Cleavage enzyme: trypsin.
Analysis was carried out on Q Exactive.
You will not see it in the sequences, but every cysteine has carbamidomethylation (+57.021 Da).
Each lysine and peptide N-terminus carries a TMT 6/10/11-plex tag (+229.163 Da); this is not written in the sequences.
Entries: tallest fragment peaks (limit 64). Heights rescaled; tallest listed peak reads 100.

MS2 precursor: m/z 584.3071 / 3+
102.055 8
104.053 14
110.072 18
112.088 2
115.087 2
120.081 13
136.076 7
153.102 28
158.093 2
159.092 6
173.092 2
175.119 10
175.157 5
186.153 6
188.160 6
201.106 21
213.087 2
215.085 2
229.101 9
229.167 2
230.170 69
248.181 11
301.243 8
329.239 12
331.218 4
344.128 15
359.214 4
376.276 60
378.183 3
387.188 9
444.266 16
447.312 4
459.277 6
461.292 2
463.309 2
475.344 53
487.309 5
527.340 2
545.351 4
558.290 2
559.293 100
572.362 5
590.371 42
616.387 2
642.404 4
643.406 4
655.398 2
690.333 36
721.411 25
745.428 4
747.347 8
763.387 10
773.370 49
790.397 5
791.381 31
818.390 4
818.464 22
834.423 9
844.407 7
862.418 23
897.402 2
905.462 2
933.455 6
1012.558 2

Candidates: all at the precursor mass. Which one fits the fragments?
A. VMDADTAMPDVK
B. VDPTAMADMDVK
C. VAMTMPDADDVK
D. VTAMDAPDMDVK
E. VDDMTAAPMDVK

E = VDDMTAAPMDVK. Matched b and y ion counts: 7 for A, 6 for B, 4 for C, 5 for D and 12 for E.

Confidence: 0.99
Ions assigned: 376.276 [y1+], 475.344 [y2+], 590.371 [y3+], 721.411 [y4+], 818.464 [y5+], 329.239 [b1+], 444.266 [b2+], 559.293 [b3+], 690.333 [b4+], 791.381 [b5+], 862.418 [b6+], 933.455 [b7+], 572.362 [y3-H2O+], 773.370 [b5-H2O+], 844.407 [b6-H2O+], 301.243 [a1+], 763.387 [a5+], 834.423 [a6+], 905.462 [a7+], 173.092 [TA internal], 201.106 [PM-CO internal], 229.101 [PM internal], 344.128 [PMD internal], 104.053 [immonium M], 230.170 [cleaved tag]